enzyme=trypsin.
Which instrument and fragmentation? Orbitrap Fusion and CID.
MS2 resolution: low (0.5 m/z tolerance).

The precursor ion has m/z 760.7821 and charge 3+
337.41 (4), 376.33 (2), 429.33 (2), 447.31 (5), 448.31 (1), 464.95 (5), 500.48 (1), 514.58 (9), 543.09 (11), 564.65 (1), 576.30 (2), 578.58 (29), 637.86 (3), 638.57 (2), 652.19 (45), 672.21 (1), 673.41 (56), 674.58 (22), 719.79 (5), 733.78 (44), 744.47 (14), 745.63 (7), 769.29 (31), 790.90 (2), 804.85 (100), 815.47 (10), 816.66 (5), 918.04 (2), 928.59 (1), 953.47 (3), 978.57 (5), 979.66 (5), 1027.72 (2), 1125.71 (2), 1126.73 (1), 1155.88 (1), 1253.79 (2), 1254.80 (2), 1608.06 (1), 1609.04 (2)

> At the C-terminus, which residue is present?
Lysine, symbol K.

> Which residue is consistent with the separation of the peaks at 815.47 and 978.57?
The match is tyrosine (Y): gap 163.10, residue mass 163.06.

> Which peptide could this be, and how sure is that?
[TMT6plex]-K[TMT6plex]QAAAVGAFYAAPEAK[TMT6plex] [0.99]

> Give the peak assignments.
337.41 y4²⁺, 376.33 y1, 447.31 y2, 448.31 y2 iso1, 464.95 b5²⁺, 514.58 b6²⁺, 543.09 b7²⁺, 578.58 b8²⁺, 652.19 b9²⁺, 673.41 y4, 674.58 y4 iso1, 733.78 b10²⁺, 744.47 y5, 745.63 y5 iso1, 769.29 b11²⁺, 804.85 b12²⁺, 815.47 y6, 816.66 y6 iso1, 928.59 b5, 953.47 b15²⁺, 978.57 y7, 1027.72 b6, 1125.71 y8, 1126.73 y8 iso1

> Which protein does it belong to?
Multisubstrate pseudouridine synthase 7 (PAPYR_1242, A0ABQ8USG0), residues 710 to 725.

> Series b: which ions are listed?
b5, b6, b7, b8, b9, b10, b11, b12 and b15.